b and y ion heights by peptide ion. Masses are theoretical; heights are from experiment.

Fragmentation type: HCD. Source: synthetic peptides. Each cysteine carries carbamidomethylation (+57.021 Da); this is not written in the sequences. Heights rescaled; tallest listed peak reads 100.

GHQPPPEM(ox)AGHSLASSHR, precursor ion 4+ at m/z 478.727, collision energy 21
175.119: 3 <y1>
195.088: 30 <b2>
210.603: 2 <b4^2>
243.625: 6 <y4^2>
259.130: 25 <b5^2>
279.143: 5 <y5^2>
307.656: 27 <b6^2>
312.178: 3 <y2>
317.830: 2 <y9^3>
323.146: 40 <b3>
341.509: 2 <y10^3>
372.177: 19 <b7^2>
390.521: 13 <y11^3>
399.210: 5 <y3>
414.849: 2 <b12^3>
420.199: 37 <b4>
445.695: 18 <b8^2>
447.731: 4 <y8^2>
465.886: 8 <y13^3>
476.241: 18 <y9^2>
481.213: 4 <b9^2>
486.242: 14 <y4>
498.237: 21 <y14^3>
511.760: 46 <y10^2>
517.252: 22 <b5>
530.588: 100 <y15^3>
557.279: 13 <y5>
573.274: 5 <y16^3>
585.278: 99 <y11^2>
621.770: 2 <b12^2>
649.799: 37 <y12^2>
670.363: 3 <y6>
678.312: 7 <b13^2>
698.325: 84 <y13^2>
713.830: 7 <b14^2>
743.347: 8 <b7>
746.852: 11 <y14^2>
757.395: 3 <y7>

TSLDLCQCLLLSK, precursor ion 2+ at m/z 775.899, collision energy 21
147.113: 16 <y1>
189.087: 20 <b2>
234.145: 74 <y2>
302.171: 7 <b3>
347.229: 61 <y3>
417.198: 39 <b4>
460.313: 29 <y4>
530.282: 22 <b5>
567.804: 7 <y9^2>
573.397: 9 <y5>
625.318: 8 <y10^2>
681.860: 76 <y11^2>
690.313: 11 <b6>
725.376: 15 <y12^2>
733.428: 25 <y6>
818.371: 9 <b7>
861.486: 37 <y7>
978.402: 3 <b8>
1021.517: 100 <y8>
1091.486: 12 <b9>
1134.601: 43 <y9>
1204.570: 25 <b10>
1249.628: 65 <y10>
1317.654: 27 <b11>
1362.712: 10 <y11>
1404.686: 8 <b12>

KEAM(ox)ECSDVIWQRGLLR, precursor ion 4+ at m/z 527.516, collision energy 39
175.119: 72 <y1>
258.145: 6 <b2>
288.203: 7 <y2>
303.134: 8 <b5^2>
307.708: 3 <y5^2>
329.182: 20 <b3>
371.738: 16 <y6^2>
401.287: 3 <y3>
448.258: 7 <y11^3>
458.309: 16 <y4>
464.777: 84 <y7^2>
476.217: 22 <b4>
521.319: 100 <y8^2>
570.854: 93 <y9^2>
605.260: 19 <b5>
628.367: 58 <y10^2>
671.883: 69 <y11^2>
751.898: 10 <y12^2>
816.420: 3 <y13^2>
967.350: 9 <b8>

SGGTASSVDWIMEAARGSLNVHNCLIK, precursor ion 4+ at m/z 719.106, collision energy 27
145.061: 10 <b2>
147.113: 14 <y1>
202.082: 15 <b3>
303.130: 17 <b4>
374.167: 13 <b5>
392.710: 7 <y6^2>
604.978: 8 <y16^3>
642.673: 7 <y17^3>
704.700: 27 <y18^3>
743.042: 48 <y19^3>
776.065: 20 <y20^3>
776.922: 13 <y14^2>
784.413: 12 <y6>
805.075: 46 <y21^3>
834.086: 100 <y22^3>
841.444: 26 <y15^2>
857.765: 36 <y23^3>
891.448: 11 <y24^3>
906.964: 92 <y16^2>
963.506: 52 <y17^2>
1056.546: 24 <y18^2>
1114.059: 51 <y19^2>
1163.593: 8 <y20^2>
1207.109: 11 <y21^2>

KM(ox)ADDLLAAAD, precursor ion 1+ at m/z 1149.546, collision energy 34
205.082: 7 <y2>
276.138: 26 <b2>
347.175: 33 <b3>
462.202: 67 <b4>
577.229: 91 <b5>
688.351: 5 <y7>
690.313: 97 <b6>
803.397: 100 <b7>
874.434: 83 <b8>
945.471: 62 <b9>
1016.508: 33 <b10>

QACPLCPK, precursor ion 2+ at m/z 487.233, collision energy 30
147.113: 27 <y1>
200.103: 15 <b2>
244.166: 47 <y2>
307.670: 17 <y5^2>
360.134: 7 <b3>
387.685: 8 <y6^2>
404.196: 26 <y3>
517.280: 8 <y4>
614.333: 100 <y5>
774.364: 27 <y6>
845.401: 8 <y7>

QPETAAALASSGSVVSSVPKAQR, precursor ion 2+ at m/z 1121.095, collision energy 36
175.119: 14 <y1>
226.119: 9 <b2>
303.178: 11 <y2>
355.161: 20 <b3>
599.362: 91 <y5>
669.320: 9 <b7>
698.431: 11 <y6>
785.463: 12 <y7>
872.495: 38 <y8>
971.563: 33 <y9>
1070.632: 9 <y10>
1157.664: 9 <y11>
1214.685: 35 <y12>
1301.717: 42 <y13>
1388.749: 100 <y14>
1459.786: 93 <y15>
1572.870: 64 <y16>
1643.907: 42 <y17>
1714.945: 26 <y18>
1785.982: 13 <y19>

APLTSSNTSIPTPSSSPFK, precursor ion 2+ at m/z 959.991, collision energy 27
147.113: 5 <y1>
169.097: 7 <b2>
282.181: 4 <b3>
294.181: 4 <y2>
383.229: 10 <b4>
391.234: 13 <y3>
470.261: 6 <b5>
478.266: 4 <y4>
671.336: 4 <b7>
749.383: 20 <y7>
772.384: 4 <b8>
850.430: 5 <y8>
859.416: 7 <b9>
924.473: 9 <y18^2>
947.483: 100 <y9>
972.500: 16 <b10>
1060.567: 11 <y10>
1147.599: 14 <y11>
1248.647: 9 <y12>
1362.690: 8 <y13>
1449.722: 8 <y14>
1536.754: 11 <y15>
1637.802: 9 <y16>
1750.886: 3 <y17>

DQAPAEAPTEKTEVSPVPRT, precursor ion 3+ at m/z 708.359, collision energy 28
120.066: 2 <y1>
244.093: 72 <b2>
285.174: 2 <y5^2>
315.130: 26 <b3>
328.690: 1 <y6^2>
373.219: 4 <y3>
483.220: 1 <b5>
557.317: 2 <y10^2>
569.341: 12 <y5>
612.262: 1 <b6>
621.838: 1 <y11^2>
656.373: 13 <y6>
672.362: 1 <y12^2>
683.299: 1 <b7>
720.888: 23 <y13^2>
755.441: 8 <y7>
756.407: 18 <y14^2>
820.928: 9 <y15^2>
856.447: 10 <y16^2>
884.484: 3 <y8>
904.973: 100 <y17^2>
940.492: 29 <y18^2>
985.531: 5 <y9>
1113.626: 2 <y10>
1343.717: 1 <y12>
1440.769: 3 <y13>

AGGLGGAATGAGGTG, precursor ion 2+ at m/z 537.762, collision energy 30
129.066: 17 <b2>
177.087: 100 <y2>
186.087: 85 <b3>
234.108: 16 <y3>
291.130: 12 <y4>
299.171: 53 <b4>
356.193: 26 <b5>
362.167: 9 <y5>
413.214: 26 <b6>
419.188: 34 <y6>
484.251: 33 <b7>
520.236: 45 <y7>
555.289: 23 <b8>
591.273: 20 <y8>
656.336: 16 <b9>
713.358: 20 <b10>
776.353: 7 <y11>
784.395: 16 <b11>
898.438: 38 <b13>